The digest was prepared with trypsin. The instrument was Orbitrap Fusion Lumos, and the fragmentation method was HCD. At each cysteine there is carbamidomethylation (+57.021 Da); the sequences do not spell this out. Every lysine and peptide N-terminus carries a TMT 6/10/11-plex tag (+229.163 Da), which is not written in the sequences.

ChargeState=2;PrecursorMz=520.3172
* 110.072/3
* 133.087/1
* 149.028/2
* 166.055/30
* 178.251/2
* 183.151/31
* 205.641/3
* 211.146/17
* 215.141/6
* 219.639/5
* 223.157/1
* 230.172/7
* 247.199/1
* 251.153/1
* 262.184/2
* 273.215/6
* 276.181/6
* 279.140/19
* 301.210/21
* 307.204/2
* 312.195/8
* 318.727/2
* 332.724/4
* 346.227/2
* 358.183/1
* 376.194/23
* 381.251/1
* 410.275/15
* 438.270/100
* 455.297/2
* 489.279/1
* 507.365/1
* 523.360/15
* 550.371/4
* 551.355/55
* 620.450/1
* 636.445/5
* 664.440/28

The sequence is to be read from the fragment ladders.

From precursor m/z 520.3172 and charge 2+, the neutral mass comes to 1038.620 Da.

y ladder as read from the C-terminus, with water plus a proton (19.018) as the base:
y1 166.055: +147.037 = M(+15.99)
y2 279.140: +113.085 = L/I
y3 376.194: +97.054 = P
y4 489.279: +113.085 = L/I
What is left from the last y ion to MH+: 550.35 = an unassigned stretch

b series, reading in from the N-terminus, initial value a proton (1.007):
b1 301.210: +300.203 = A with the terminal +229.16
b2 438.270: +137.060 = H
b3 551.355: +113.085 = L/I
b4 664.440: +113.085 = L/I
Between the last b ion and the whole peptide (MH+ - H2O): 357.18 = an unassigned stretch

Matched peptide: AHILPLM(+15.99). Calculated mass: 1038.610 Da. Telling L from I takes more than these masses.

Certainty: very strong
Matched peaks:
110.072: Imm-H
166.055: y1+
183.151: internal-LP-CO
211.146: internal-LP
215.141: y2-CH4SO+
223.157: internal-HI-CO
230.172: intact tag
251.153: internal-HI
273.215: a1+
279.140: y2+
301.210: b1+
312.195: y3-CH4SO+
332.724: b4++
358.183: y3-H2O+
376.194: y3+
381.251: b5++
410.275: a2+
438.270: b2+
489.279: y4+
523.360: a3+
551.355: b3+
636.445: a4+
664.440: b4+